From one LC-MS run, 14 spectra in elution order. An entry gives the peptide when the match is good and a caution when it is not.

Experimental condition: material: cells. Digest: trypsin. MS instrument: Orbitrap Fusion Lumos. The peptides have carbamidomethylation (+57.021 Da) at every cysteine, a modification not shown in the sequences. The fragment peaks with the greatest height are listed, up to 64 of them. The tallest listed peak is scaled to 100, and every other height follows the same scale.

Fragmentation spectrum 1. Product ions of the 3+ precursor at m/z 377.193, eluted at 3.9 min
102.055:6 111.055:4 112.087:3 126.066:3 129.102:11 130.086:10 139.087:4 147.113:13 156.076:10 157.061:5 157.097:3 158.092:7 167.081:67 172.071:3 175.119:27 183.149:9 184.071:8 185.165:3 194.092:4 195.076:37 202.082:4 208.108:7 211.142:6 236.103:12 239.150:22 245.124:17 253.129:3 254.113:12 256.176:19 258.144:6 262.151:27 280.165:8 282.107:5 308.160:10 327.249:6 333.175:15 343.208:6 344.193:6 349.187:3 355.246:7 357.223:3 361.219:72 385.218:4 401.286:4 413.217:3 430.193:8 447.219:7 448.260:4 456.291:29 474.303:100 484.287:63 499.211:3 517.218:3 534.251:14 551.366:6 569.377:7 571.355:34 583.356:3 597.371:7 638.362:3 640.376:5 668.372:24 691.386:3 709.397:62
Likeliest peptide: no peptide assigned

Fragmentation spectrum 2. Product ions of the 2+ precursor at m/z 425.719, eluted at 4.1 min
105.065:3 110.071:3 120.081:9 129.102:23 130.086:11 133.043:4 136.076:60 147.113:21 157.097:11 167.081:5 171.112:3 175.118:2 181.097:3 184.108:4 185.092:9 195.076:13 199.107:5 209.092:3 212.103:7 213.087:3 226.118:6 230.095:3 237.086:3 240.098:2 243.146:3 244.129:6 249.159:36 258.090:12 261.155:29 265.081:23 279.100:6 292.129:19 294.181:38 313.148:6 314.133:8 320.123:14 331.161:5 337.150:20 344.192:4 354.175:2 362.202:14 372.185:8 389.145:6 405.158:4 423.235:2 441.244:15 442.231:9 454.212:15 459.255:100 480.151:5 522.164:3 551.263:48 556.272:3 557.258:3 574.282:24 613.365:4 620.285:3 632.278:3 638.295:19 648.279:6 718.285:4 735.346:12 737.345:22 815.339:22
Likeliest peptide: IYDPTNK, 0.99
Formula: C38H59N9O13; Calculated mass: 849.4232 Da; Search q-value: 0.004
What each peak is:
y1	147.113
y2	261.155
y3	362.202
y4	459.255
y5	574.282
y6	737.345
y1-H2O	129.102
y1-NH3	130.086
y2-H2O	243.146
y2-NH3	244.129
y3-H2O	344.192
y4-H2O	441.244
y4-NH3	442.231
y5-H2O	556.272
y5-NH3	557.258
a2	249.159
int PT-CO	171.112
int PT-H2O	181.097
int DP-CO	185.092
int PT	199.107
int DP	213.087
int PTN	313.148
int DPT	314.133
imm Y	136.076

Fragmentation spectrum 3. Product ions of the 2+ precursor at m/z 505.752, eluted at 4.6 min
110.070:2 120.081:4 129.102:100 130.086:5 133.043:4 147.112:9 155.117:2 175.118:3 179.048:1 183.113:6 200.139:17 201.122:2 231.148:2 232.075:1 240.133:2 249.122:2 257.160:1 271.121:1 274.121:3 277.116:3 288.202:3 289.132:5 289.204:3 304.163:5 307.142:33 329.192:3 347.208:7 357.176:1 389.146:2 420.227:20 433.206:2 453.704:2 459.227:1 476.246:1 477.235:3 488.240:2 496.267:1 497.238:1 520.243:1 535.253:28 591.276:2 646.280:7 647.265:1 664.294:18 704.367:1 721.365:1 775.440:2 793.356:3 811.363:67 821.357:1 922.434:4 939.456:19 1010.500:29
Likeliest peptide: AKFDECIK, 0.40 or AKFDEICK, 0.25 or AKFEDCIK, 0.20 or anything else, 0.15
Two adjacent residues could be the other way round.
What each peak is (top candidate):
y1	147.112
y3	420.227
y5	664.294
y6	811.363
y7	939.456
b2	200.139
b3	347.208
b5	591.276
y1-H2O	129.102
y1-NH3	130.086
y5-H2O	646.280
y5-NH3	647.265
y6-H2O	793.356
y7-NH3	922.434
b2-NH3	183.113
b3-H2O	329.192
prec-NH3²⁺	497.238
prec	1010.500
int CI	274.121
int KFDE	520.243
imm F	120.081
imm C(cam)	133.043

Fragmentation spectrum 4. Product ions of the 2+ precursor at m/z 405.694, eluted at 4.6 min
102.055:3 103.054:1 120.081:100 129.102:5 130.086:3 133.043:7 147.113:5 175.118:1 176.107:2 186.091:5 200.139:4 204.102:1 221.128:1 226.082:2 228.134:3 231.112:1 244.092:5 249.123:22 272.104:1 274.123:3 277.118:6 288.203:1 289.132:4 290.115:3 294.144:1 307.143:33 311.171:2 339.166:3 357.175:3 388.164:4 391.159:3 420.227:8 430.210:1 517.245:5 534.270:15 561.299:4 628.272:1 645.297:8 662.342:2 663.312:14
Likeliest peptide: not identified

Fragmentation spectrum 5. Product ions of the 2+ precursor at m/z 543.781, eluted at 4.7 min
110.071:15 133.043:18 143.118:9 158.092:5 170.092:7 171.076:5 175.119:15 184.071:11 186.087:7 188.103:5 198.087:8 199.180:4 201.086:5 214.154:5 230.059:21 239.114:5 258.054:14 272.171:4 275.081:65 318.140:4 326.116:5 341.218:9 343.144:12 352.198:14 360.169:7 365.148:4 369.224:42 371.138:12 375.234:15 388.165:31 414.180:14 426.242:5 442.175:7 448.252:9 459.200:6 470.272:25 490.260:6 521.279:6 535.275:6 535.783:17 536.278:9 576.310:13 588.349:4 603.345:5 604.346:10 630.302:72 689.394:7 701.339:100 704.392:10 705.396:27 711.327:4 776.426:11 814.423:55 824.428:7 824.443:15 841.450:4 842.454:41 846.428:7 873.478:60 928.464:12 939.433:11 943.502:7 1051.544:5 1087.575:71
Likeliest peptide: no peptide assigned

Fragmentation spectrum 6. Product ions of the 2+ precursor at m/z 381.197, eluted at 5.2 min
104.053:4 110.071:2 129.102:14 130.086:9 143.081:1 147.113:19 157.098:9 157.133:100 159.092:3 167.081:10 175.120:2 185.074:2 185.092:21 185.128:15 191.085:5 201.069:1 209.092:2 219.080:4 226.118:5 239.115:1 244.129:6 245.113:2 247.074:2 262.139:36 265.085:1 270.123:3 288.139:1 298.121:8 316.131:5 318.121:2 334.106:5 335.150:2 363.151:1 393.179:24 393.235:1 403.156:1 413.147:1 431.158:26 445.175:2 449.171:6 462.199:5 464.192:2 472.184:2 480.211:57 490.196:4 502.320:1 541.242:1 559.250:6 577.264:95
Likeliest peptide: ALPSMDK, 0.98
Formula: C32H56N8O11S; Calculated mass: 760.3789 Da; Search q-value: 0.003
What each peak is:
y1	147.113
y2	262.139
y3	393.179
y4	480.211
y5	577.264
b2	185.128
y1-H2O	129.102
y1-NH3	130.086
y2-H2O	244.129
y2-NH3	245.113
y4-H2O	462.199
y5-H2O	559.250
a2	157.133
int PS-CO	157.098
int PS-H2O	167.081
int PS	185.092
int SM-CO	191.085
int SM-H2O	201.069
int SM	219.080
int MD	247.074
int PSM-H2O	298.121
int PSM	316.131
int SMD	334.106
int PSMD	431.158
imm M	104.053

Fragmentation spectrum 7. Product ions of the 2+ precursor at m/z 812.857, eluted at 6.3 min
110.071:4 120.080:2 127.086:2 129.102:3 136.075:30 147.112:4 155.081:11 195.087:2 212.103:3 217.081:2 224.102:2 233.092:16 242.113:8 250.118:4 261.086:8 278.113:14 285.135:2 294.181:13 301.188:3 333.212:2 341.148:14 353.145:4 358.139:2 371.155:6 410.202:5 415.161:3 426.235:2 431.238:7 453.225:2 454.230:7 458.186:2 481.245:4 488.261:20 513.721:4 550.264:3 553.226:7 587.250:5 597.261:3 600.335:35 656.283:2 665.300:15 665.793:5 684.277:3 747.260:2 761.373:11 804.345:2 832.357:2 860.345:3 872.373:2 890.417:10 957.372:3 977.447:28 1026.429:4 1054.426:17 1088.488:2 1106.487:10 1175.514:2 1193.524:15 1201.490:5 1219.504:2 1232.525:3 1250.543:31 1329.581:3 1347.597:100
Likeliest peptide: YNPGSESECIGHFK, 0.99
Formula: C70H101N19O24S; Calculated mass: 1623.6988 Da; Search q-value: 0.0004
What each peak is:
y1	147.112
y2	294.181
y3	431.238
y4	488.261
y6	761.373
y7	890.417
y8	977.447
y9	1106.487
y10	1193.524
y10²⁺	597.261
y11	1250.543
y12	1347.597
b2	278.113
y1-H2O	129.102
y9-H2O	1088.488
y10-H2O	1175.514
y11-H2O	1232.525
y12-H2O	1329.581
y12-H2O²⁺	665.300
y12-NH3²⁺	665.793
b2-NH3	261.086
b3-NH3	358.139
b4-NH3	415.161
a2	250.118
prec-NH3²⁺	804.345
int PG-CO	127.086
int PG	155.081
int GH	195.087
int NP	212.103
int SE	217.081
int PGS-H2O	224.102
int PGS	242.113
int HF	285.135
int PGSE	371.155
int PGSES	458.186
imm H	110.071
imm F	120.080
imm Y	136.075

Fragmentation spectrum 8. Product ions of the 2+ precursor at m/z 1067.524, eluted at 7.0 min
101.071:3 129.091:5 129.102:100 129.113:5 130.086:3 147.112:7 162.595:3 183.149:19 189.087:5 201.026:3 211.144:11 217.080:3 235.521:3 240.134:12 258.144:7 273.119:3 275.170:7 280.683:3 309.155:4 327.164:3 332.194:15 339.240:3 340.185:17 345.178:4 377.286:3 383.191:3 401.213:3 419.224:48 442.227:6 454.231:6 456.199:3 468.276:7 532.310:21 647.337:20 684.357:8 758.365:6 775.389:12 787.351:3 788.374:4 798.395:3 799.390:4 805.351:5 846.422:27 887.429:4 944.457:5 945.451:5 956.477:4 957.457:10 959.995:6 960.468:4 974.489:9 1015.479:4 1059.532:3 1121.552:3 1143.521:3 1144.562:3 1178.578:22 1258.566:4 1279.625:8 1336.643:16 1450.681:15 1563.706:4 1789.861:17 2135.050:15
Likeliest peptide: SEKPLENGTGFQAQDISGQK, 0.99
Formula: C90H144N26O34; Calculated mass: 2133.0338 Da; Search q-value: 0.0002
What each peak is:
y1	147.112
y2	275.170
y3	332.194
y4	419.224
y5	532.310
y6	647.337
y7	775.389
y8	846.422
y9	974.489
y10	1121.552
y11	1178.578
y12	1279.625
y13	1336.643
y14	1450.681
y17	1789.861
b2	217.080
b3	345.178
b4	442.227
b6	684.357
b7	798.395
b9	956.477
y1-H2O	129.102
y1-NH3	130.086
y2-NH3	258.144
y4-H2O	401.213
y7-NH3	758.365
y9-NH3	957.457
y19-NH3²⁺	1015.479
b3-H2O	327.164
b11-NH3	1143.521
a2	189.087
int PL-CO	183.149
int PL	211.144
int NGT	273.119
int KPL	339.240
int PLE	340.185
int PLEN	454.231
imm Q	101.071

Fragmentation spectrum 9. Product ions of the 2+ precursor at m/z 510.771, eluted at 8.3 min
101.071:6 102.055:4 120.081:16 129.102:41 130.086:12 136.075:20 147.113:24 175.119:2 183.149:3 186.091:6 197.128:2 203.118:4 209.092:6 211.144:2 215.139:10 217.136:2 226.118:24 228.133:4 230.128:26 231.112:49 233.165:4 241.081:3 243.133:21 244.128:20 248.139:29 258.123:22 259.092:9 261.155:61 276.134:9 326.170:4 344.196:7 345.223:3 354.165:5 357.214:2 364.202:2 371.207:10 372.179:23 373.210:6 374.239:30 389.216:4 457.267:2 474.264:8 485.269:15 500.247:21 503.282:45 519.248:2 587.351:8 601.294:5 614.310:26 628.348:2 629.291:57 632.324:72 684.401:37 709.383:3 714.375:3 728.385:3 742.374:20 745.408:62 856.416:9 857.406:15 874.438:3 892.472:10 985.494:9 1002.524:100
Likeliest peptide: QFLEEINK, 0.99
Formula: C46H73N11O15; Calculated mass: 1019.5288 Da; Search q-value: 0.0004
What each peak is:
y1	147.113
y2	261.155
y3	374.239
y4	503.282
y5	632.324
y6	745.408
y6²⁺	373.210
y7	892.472
b2	276.134
b3	389.216
y1-H2O	129.102
y1-NH3	130.086
y2-NH3	244.128
y3-NH3	357.214
y4-H2O	485.269
y5-H2O	614.310
y6-NH3	728.385
y6-H2O²⁺	364.202
b2-H2O	258.123
b3-H2O	371.207
b4-H2O	500.247
b5-H2O	629.291
b6-H2O	742.374
b7-H2O	856.416
b7-NH3	857.406
a1	101.071
a2	248.139
int LE-CO	215.139
int IN	228.133
int EE-H2O	241.081
int LE	243.133
int EE	259.092
int LEE-H2O	354.165
int LEE	372.179
int FLEE	519.248
imm E	102.055
imm F	120.081

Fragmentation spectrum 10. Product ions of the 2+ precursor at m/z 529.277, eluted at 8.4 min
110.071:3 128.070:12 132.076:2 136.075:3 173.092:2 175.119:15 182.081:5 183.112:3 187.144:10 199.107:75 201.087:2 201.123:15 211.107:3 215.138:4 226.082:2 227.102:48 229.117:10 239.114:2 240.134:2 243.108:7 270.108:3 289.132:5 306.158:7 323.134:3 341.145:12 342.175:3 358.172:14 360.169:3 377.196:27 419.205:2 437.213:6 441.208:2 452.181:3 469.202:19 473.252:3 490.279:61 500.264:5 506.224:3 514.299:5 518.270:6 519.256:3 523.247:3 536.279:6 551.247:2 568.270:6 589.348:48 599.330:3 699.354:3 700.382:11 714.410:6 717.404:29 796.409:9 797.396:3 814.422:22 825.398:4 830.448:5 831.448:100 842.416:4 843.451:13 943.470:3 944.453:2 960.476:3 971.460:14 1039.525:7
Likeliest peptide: PENQAVIMR, 0.70 or anything else, 0.30
What each peak is:
y1	175.119
y2	306.158
y5	589.348
y6	717.404
y7	831.448
b2	227.102
b3	341.145
b4	469.202
y2-NH3	289.132
y6-NH3	700.382
y7-NH3	814.422
y8-NH3	943.470
b3-H2O	323.134
b4-NH3	452.181
a2	199.107
a4	441.208
int NQ	243.108

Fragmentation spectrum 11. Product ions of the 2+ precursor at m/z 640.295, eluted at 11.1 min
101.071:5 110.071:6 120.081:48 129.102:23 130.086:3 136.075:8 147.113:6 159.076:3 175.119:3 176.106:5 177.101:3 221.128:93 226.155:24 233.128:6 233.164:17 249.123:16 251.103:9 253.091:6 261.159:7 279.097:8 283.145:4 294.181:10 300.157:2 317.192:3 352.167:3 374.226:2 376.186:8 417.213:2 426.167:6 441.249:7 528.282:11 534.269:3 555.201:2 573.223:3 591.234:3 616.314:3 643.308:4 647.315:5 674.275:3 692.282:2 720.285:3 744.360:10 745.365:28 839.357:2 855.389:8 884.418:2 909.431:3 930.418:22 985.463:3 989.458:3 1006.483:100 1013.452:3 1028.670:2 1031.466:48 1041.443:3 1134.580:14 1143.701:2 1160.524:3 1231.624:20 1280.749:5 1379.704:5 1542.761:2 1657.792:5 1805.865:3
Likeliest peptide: no peptide assigned

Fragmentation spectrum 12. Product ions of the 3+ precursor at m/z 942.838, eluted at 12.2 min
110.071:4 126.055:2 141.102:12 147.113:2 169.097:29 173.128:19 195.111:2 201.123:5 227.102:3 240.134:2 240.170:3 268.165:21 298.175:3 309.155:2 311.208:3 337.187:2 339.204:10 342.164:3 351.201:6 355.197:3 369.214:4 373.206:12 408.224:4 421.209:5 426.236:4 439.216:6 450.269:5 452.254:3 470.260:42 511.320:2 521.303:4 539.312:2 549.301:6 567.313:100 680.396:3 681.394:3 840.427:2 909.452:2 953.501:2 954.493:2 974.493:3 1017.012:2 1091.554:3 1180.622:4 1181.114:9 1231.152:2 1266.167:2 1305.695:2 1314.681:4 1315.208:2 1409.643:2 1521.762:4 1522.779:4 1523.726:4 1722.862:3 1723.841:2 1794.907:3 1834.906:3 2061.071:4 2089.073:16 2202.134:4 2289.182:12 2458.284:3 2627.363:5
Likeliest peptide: SLPAVASLGSSLSHSQSLSSHLLPPPEK, 0.90
Formula: C124H204N34O41; Calculated mass: 2825.4923 Da; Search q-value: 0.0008
What each peak is:
y1	147.113
y3	373.206
y4	470.260
y5	567.313
y6	680.396
y24	2458.284
b2	201.123
b3	298.175
b4	369.214
b6	539.312
b16	1522.779
y3-H2O	355.197
y4-H2O	452.254
y5-H2O	549.301
b4-H2O	351.201
b5-H2O	450.269
b6-H2O	521.303
a2	173.128
a6	511.320
int PA-CO	141.102
int PA	169.097
int PP	195.111
int PE	227.102
int PAV	268.165
int PAVA	339.204
int PPPE	421.209
int PAVAS	426.236
imm H	110.071

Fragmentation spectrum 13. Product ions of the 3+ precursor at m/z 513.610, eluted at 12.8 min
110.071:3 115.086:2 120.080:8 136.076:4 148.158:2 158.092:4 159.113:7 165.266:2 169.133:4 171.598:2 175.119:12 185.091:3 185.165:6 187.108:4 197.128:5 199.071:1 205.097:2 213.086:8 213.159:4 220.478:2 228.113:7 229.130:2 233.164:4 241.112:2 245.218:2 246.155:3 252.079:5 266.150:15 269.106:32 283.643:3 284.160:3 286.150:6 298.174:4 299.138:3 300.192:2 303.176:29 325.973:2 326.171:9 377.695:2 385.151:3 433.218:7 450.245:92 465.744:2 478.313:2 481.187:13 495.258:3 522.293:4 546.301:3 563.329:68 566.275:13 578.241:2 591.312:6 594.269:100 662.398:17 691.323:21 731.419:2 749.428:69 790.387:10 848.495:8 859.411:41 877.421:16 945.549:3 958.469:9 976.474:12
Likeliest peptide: MHPDIPVSVIFGAR, 0.99
Formula: C70H111N19O18S; Calculated mass: 1537.8075 Da; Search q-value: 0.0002
What each peak is:
y1	175.119
y2	246.155
y3	303.176
y4	450.245
y5	563.329
y6	662.398
y7	749.428
y8	848.495
y9	945.549
b2	269.106
b4	481.187
b5	594.269
b6	691.323
b7	790.387
b8	877.421
y1-NH3	158.092
y2-NH3	229.130
y3-NH3	286.150
y4-NH3	433.218
y5-NH3	546.301
y7-H2O	731.419
b8-H2O	859.411
a2	241.112
a5	566.275
int VS-CO	159.113
int PV-CO	169.133
int PD-CO	185.091
int VI-CO	185.165
int VS	187.108
int PV	197.128
int FG	205.097
int PD	213.086
int VI	213.159
int PVS-H2O	266.150
int PVS	284.160
int SVI	300.192
int PDI	326.171
int PDIPV	522.293
imm H	110.071
imm F	120.080

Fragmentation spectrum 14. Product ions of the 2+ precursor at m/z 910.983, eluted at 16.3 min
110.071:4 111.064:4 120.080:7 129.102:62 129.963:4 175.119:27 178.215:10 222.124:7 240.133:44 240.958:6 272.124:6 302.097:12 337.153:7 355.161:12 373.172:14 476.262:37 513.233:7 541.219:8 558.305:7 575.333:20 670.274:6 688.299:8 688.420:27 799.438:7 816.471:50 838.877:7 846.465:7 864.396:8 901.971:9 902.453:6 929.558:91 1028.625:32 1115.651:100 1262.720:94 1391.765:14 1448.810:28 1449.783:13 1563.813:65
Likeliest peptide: EKDGEFSVLQLVGMLR, 0.99
Formula: C80H133N21O25S; Calculated mass: 1819.9502 Da; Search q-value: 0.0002
What each peak is:
y1	175.119
y4	476.262
y5	575.333
y6	688.420
y7	816.471
y8	929.558
y9	1028.625
y10	1115.651
y11	1262.720
y12	1391.765
y13	1448.810
y14	1563.813
y15²⁺	846.465
b3	373.172
y5-NH3	558.305
y7-NH3	799.438
b2-H2O	240.133
b3-H2O	355.161
b5-H2O	541.219
b6-H2O	688.299
prec-H2O²⁺	901.971
prec-NH3²⁺	902.453
int DGE	302.097
imm F	120.080